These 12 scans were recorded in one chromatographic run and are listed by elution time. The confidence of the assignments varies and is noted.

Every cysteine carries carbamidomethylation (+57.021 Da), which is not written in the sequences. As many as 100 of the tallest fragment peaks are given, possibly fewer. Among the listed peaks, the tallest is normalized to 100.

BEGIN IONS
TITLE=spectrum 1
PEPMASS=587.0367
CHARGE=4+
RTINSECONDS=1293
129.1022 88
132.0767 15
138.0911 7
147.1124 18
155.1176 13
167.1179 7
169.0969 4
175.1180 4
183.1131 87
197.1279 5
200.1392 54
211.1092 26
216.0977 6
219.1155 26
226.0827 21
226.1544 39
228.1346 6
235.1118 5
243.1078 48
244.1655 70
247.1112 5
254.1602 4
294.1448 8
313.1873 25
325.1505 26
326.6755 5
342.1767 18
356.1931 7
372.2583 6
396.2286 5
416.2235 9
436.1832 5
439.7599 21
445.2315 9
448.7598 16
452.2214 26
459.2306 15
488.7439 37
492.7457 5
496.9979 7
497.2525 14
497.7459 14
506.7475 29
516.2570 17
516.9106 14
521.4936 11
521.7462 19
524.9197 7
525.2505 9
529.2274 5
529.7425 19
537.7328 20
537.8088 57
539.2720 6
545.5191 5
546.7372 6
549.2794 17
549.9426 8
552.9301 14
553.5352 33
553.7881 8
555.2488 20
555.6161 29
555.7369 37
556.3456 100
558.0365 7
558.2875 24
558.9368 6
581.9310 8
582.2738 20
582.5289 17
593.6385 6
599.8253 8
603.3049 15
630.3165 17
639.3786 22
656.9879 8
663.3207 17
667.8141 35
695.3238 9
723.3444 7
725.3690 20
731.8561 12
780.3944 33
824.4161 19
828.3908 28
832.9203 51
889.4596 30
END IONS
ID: QVNQISGAHNTSDKQT(+79.97)PSKPK (leaning); QVNQISGAHNTS(+79.97)DKQTPSKPK (doubtful); QVNQIS(+79.97)GAHNTSDKQTPSKPK (doubtful); QVNQISGAHNT(+79.97)SDKQTPSKPK (doubtful)
Peak labels (top candidate): 129.10 [y1-H2O]; 147.11 [y1]; 200.14 [a2]; 211.11 [b2-NH3]; 216.10 [internal-SGA]; 226.15 [y2-H2O]; 228.13 [b2]; 244.17 [y2]; 313.19 [internal-PSK]; 325.15 [b3-NH3]; 342.18 [b3]; 356.19 [internal-NQI]; 372.26 [y3]; 452.22 [b4-H2O]; 459.23 [b9-H2O++]; 488.74 [y8-NH3++]; 497.25 [y8++]; 516.26 [b10-H2O++]; 525.25 [b10++]; 556.35 [y5]; 582.53 [precursor-H2O++++]; 599.83 [y11-H3PO4++]; 639.38 [y6-H3PO4]; 667.81 [b13-H2O++]; 725.37 [y13-H3PO4++]; 731.86 [b14-H2O++]; 780.39 [b8-H2O]; 832.92 [y16-H3PO4++]; 889.46 [y17-H3PO4++]

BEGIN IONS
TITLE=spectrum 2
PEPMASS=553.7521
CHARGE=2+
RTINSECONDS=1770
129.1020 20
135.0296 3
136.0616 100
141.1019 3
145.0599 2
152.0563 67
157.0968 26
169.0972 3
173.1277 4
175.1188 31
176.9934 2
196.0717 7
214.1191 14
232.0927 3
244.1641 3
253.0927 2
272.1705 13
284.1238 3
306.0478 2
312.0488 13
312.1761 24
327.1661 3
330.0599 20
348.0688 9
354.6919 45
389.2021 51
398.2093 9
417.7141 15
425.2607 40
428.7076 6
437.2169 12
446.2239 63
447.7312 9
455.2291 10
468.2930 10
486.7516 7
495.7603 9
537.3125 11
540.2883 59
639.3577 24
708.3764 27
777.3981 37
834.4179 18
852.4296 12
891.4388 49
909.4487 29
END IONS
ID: VGGSS(+79.97)VDLHR (confident)
Peak labels: 129.10 [a2]; 145.06 [internal-GS]; 157.10 [b2]; 175.12 [y1]; 214.12 [b3]; 312.18 [y2]; 354.69 [y6-H3PO4++]; 398.21 [y7-H3PO4++]; 417.71 [b9-H3PO4++]; 425.26 [y3]; 455.23 [y9-H3PO4++]; 540.29 [y4]; 639.36 [y5]; 708.38 [y6-H3PO4]; 834.42 [b9-H3PO4]; 852.43 [y8-H3PO4]; 909.45 [y9-H3PO4]

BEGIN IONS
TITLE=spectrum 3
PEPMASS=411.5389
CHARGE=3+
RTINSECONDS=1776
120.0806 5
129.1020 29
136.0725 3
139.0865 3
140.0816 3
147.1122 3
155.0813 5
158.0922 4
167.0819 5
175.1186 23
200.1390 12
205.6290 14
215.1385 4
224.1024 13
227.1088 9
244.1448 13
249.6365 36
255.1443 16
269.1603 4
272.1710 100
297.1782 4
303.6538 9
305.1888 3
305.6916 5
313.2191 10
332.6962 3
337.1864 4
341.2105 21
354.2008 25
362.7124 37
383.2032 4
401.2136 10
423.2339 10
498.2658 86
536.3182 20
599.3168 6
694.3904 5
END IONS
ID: AKS(+79.97)PGLTPEPR (confident)
Peak labels: 155.08 [internal-PG]; 158.09 [y1-NH3]; 175.12 [y1]; 200.14 [b2]; 215.14 [internal-LT]; 249.64 [y4++]; 255.14 [y2-NH3]; 269.16 [b3-H3PO4]; 272.17 [y2]; 383.20 [y3-H2O]; 401.21 [y3]; 423.23 [b5-H3PO4]; 498.27 [y4]; 536.32 [b6-H3PO4]; 599.32 [y5]; 694.39 [y6-H2O]

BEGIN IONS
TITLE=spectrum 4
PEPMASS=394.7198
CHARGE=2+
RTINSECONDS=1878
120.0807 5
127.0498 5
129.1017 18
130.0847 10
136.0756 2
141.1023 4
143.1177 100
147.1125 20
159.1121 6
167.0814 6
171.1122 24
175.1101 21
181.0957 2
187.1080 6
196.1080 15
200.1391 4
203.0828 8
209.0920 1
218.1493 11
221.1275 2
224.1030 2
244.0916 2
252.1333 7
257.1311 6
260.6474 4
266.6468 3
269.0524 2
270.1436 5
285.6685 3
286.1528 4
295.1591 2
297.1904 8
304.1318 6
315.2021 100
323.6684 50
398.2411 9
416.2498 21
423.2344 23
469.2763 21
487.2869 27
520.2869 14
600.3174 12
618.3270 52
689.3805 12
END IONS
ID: GLMATPAK (confident)
Peak labels: 129.10 [y1-H2O]; 130.08 [y1-NH3]; 143.12 [a2]; 147.11 [y1]; 171.11 [b2]; 200.14 [y2-H2O]; 203.08 [internal-MA]; 218.15 [y2]; 252.13 [internal-ATP-H2O]; 270.14 [internal-ATP]; 297.19 [y3-H2O]; 304.13 [internal-MAT]; 315.20 [y3]; 398.24 [y4-H2O]; 416.25 [y4]; 469.28 [y5-H2O]; 487.29 [y5]; 600.32 [y6-H2O]; 618.33 [y6]

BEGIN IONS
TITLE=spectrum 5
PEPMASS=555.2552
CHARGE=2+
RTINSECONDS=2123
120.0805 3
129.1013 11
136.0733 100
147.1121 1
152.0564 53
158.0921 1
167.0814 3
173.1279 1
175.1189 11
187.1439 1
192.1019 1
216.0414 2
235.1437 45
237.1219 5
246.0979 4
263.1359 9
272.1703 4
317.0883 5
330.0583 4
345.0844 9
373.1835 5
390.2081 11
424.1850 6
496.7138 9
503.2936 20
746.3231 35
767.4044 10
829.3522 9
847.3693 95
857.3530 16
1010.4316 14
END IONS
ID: VYTY(+79.97)IQSR (confident)
Peak labels: 136.07 [Imm-Y]; 158.09 [y1-NH3]; 175.12 [y1]; 216.04 [Imm-Y(ph)]; 235.14 [a2]; 263.14 [b2]; 317.09 [internal-TY(+79.97)-CO]; 345.08 [internal-TY(+79.97)]; 373.18 [y3-NH3]; 390.21 [y3]; 424.19 [y6++]; 496.71 [y7-H2O++]; 503.29 [y4]; 746.32 [y5]; 829.35 [y6-H2O]; 847.37 [y6]; 1010.43 [y7]

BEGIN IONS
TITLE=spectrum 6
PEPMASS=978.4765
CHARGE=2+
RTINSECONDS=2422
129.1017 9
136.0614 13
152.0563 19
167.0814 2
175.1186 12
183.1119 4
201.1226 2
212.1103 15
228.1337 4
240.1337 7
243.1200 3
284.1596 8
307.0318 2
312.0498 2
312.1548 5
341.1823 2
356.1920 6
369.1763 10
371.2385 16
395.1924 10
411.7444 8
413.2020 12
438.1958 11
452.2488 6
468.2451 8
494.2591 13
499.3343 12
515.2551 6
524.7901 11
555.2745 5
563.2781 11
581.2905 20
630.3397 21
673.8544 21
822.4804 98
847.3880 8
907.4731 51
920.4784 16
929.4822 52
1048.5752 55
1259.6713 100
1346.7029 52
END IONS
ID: T(+79.97)SLEVSPNPEPPEKPVR (leaning); TS(+79.97)LEVSPNPEPPEKPVR (doubtful)
Peak labels (top candidate): 175.12 [y1]; 183.11 [internal-SL-H2O]; 201.12 [internal-SL]; 284.16 [b3-H3PO4]; 371.24 [y3]; 413.20 [b4-H3PO4]; 438.20 [internal-PNPE]; 452.25 [internal-PPEK]; 499.33 [y4]; 524.79 [y9++]; 630.34 [y11++]; 673.85 [y12++]; 822.48 [y7]; 929.48 [precursor-H3PO4++]; 1048.58 [y9]; 1259.67 [y11]; 1346.70 [y12]

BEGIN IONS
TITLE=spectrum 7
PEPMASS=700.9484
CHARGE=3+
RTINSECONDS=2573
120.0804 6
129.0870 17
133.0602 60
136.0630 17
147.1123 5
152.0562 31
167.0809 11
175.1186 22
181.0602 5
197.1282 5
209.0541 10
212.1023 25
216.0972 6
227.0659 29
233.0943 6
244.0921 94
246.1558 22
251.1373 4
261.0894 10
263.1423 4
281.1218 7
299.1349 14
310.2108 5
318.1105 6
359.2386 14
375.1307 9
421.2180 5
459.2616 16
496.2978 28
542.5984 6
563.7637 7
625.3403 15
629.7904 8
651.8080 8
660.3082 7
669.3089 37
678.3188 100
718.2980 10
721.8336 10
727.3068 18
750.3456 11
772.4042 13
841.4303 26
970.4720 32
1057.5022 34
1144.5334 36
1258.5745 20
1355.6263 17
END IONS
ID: DQMEGSPNSSES(+79.97)FEHIAR (confident)
Peak labels: 120.08 [Imm-F]; 175.12 [y1]; 212.10 [internal-PN]; 216.10 [a2]; 227.07 [b2-NH3]; 233.09 [internal-ME-CO]; 244.09 [b2]; 246.16 [y2]; 261.09 [internal-ME]; 281.12 [internal-SPN-H2O]; 299.13 [internal-SPN]; 318.11 [internal-MEG]; 359.24 [y3]; 375.13 [b3]; 421.22 [y7-H3PO4++]; 496.30 [y4]; 625.34 [y5]; 629.79 [y11-H3PO4++]; 678.32 [y12-H3PO4++]; 718.30 [y12-H2O++]; 721.83 [y13-H3PO4++]; 727.31 [y12++]; 750.35 [y14-H3PO4++]; 772.40 [y6]; 841.43 [y7-H3PO4]; 970.47 [y8-H3PO4]; 1057.50 [y9-H3PO4]; 1144.53 [y10-H3PO4]; 1258.57 [y11-H3PO4]; 1355.63 [y12-H3PO4]

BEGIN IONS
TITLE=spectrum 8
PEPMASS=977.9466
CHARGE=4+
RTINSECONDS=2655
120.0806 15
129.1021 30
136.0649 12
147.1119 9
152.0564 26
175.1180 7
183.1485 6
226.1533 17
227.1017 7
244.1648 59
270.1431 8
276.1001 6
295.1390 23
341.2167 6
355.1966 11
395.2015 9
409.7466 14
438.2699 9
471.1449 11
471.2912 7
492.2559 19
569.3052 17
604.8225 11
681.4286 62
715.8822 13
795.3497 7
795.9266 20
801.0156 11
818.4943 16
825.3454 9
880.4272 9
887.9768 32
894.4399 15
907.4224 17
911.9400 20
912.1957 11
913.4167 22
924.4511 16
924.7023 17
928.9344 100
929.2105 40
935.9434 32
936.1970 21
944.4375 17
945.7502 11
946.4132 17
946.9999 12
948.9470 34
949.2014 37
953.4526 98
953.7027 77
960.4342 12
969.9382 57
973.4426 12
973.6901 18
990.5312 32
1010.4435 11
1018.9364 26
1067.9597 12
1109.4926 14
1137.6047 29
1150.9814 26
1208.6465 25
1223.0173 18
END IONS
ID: S(+79.97)PQNSHSHSTPSSSVRPNS(+79.97)PSPTALAFGDHPIVQPK (doubtful); S(+79.97)PQNSHSHST(+79.97)PSSSVRPNSPSPTALAFGDHPIVQPK (doubtful); SPQNSHSHST(+79.97)PSSSVRPNS(+79.97)PSPTALAFGDHPIVQPK (doubtful)
Peak labels (top candidate): 120.08 [Imm-F]; 129.10 [y1-H2O]; 147.11 [y1]; 226.15 [y2-H2O]; 244.16 [y2]; 270.14 [internal-PTA]; 295.14 [b3-H3PO4]; 341.22 [y6++]; 355.20 [y3-NH3]; 409.75 [y7++]; 438.27 [internal-PIVQ]; 471.29 [y4]; 569.31 [y10++]; 604.82 [y11++]; 681.43 [y6]; 795.93 [y15++]; 818.49 [y7]; 887.98 [y17++]; 911.94 [y34++++]; 912.20 [y34++++ iso1]; 936.20 [y35++++]; 953.45 [precursor-H3PO4++++]; 953.70 [precursor-H3PO4++++ iso1]; 973.44 [precursor-H2O++++]; 973.69 [precursor-NH3++++]; 990.53 [y9]; 1018.94 [b19-H3PO4++]; 1137.60 [y10]; 1208.65 [y11]

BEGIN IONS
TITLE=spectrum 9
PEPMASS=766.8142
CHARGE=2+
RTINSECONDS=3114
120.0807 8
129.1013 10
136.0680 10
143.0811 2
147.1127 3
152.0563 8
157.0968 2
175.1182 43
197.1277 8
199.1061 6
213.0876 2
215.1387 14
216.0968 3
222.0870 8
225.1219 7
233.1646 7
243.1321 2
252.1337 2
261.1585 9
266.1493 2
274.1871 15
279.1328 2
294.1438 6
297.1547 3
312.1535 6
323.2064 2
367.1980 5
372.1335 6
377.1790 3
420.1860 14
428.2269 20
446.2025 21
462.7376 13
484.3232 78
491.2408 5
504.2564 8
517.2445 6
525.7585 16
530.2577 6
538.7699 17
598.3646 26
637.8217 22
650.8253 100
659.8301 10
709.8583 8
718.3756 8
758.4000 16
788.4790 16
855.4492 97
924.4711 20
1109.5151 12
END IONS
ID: ELS(+79.97)TS(+79.97)PCNPIVR (fairly confident); ELST(+79.97)S(+79.97)PCNPIVR (doubtful)
Peak labels (top candidate): 175.12 [y1]; 215.14 [a2]; 225.12 [b2-H2O]; 243.13 [b2]; 274.19 [y2]; 312.15 [b3-H3PO4]; 372.13 [internal-PCN]; 428.23 [y7++]; 462.74 [y8-H3PO4++]; 484.32 [y4]; 598.36 [y5]; 758.40 [y6]; 855.45 [y7]; 924.47 [y8-H3PO4]

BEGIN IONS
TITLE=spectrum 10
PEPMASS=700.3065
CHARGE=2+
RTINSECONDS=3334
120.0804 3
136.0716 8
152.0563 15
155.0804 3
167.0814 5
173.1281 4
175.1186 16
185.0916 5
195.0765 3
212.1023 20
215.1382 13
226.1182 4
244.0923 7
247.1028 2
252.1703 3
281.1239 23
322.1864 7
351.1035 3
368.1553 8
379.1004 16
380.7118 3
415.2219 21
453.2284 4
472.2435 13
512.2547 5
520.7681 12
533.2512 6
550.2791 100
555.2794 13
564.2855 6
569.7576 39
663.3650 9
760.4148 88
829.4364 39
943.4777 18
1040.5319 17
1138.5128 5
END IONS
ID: SSSPNS(+79.97)PLPMFR (confident)
Peak labels: 120.08 [Imm-F]; 167.08 [internal-SP-H2O]; 175.12 [y1]; 185.09 [internal-SP]; 212.10 [internal-PN]; 244.09 [b3-H2O]; 322.19 [y2]; 379.10 [internal-PNS(+79.97)]; 380.71 [y6++]; 415.22 [y7-H3PO4++]; 453.23 [y3]; 472.24 [y8-H3PO4++]; 520.77 [y9-H3PO4++]; 533.25 [y4-NH3]; 550.28 [y4]; 564.29 [y10-H3PO4++]; 569.76 [y9++]; 663.37 [y5]; 760.41 [y6]; 829.44 [y7-H3PO4]; 943.48 [y8-H3PO4]; 1040.53 [y9-H3PO4]; 1138.51 [y9]

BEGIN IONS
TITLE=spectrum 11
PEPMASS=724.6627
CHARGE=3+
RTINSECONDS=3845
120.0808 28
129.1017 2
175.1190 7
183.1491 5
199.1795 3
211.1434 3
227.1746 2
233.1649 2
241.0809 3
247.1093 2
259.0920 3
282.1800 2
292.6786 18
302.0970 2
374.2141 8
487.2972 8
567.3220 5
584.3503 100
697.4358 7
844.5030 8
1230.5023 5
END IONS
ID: LLS(+79.97)SESEDEEEFIPLAQR (doubtful); LLSS(+79.97)ESEDEEEFIPLAQR (doubtful); LLSSES(+79.97)EDEEEFIPLAQR (doubtful)
Peak labels (top candidate): 120.08 [Imm-F]; 175.12 [y1]; 183.15 [internal-IP-CO]; 199.18 [a2]; 211.14 [internal-IP]; 227.17 [b2]; 241.08 [internal-EE-H2O]; 259.09 [internal-EE]; 282.18 [internal-PLA]; 292.68 [y5++]; 374.21 [y3]; 487.30 [y4]; 567.32 [y5-NH3]; 584.35 [y5]; 697.44 [y6]; 844.50 [y7]; 1230.50 [b11-H3PO4]

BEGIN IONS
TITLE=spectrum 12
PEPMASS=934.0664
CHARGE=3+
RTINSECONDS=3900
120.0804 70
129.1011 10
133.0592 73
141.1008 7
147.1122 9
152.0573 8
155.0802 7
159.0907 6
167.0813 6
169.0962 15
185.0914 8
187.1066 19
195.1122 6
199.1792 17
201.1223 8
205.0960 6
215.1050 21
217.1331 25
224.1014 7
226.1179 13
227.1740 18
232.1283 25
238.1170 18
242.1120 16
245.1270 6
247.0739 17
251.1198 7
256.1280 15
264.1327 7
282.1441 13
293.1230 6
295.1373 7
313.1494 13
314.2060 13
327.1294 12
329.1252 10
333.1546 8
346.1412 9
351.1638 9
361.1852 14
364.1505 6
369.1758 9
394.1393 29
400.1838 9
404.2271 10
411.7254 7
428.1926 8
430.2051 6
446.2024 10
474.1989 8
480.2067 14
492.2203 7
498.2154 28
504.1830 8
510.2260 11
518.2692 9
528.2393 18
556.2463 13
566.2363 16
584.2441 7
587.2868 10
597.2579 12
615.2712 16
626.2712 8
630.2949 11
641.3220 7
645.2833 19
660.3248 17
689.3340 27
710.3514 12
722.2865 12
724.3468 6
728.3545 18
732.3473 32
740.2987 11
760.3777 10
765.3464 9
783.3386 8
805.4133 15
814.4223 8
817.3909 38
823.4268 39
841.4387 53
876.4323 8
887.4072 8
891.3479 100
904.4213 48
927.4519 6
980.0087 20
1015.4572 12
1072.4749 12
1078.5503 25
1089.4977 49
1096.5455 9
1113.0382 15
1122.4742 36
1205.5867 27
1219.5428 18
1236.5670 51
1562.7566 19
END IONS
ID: LLSPAGSSGAPASPACSS(+79.97)PPSSEFMDVN (tentative); LLSPAGSSGAPAS(+79.97)PACSSPPSSEFMDVN (doubtful); LLSPAGSSGAPASPACS(+79.97)SPPSSEFMDVN (doubtful)
Peak labels (top candidate): 120.08 [Imm-F]; 133.06 [y1]; 199.18 [a2]; 215.11 [y2-NH3]; 226.12 [internal-PAG]; 227.17 [b2]; 232.13 [y2]; 238.12 [internal-SPA-H2O]; 256.13 [internal-SPA]; 264.13 [internal-PPS-H2O]; 282.14 [internal-PPS]; 313.15 [internal-SPAG]; 314.21 [b3]; 329.13 [internal-PAC]; 346.14 [internal-MDV]; 364.15 [internal-SEF]; 369.18 [internal-PPSS]; 394.14 [internal-FMD]; 400.18 [internal-PAGSS]; 498.22 [internal-PPSSE]; 584.24 [internal-PASPAC]; 645.28 [internal-PPSSEF]; 823.43 [b10-H2O]; 841.44 [b10]; 1078.55 [b13-H2O]; 1122.47 [y10]
Further peaks fit a co-eluting peptide: SGPFGQIFRPDNFVFGQSGAGNNWAK, 3+, precursor 933.45. Ions: 147.11 [y1]; 242.11 [b3]; 404.23 [y3]; 446.20 [b5]; 518.27 [y4]; 689.33 [y6]; 817.39 [y8]; 904.42 [y9]; 1089.50 [y11]; 1236.57 [y12]

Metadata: The sample comes from Homo sapiens. The sample: material: cancer cell line. Digested with trypsin. The measurements were made on Q Exactive Plus.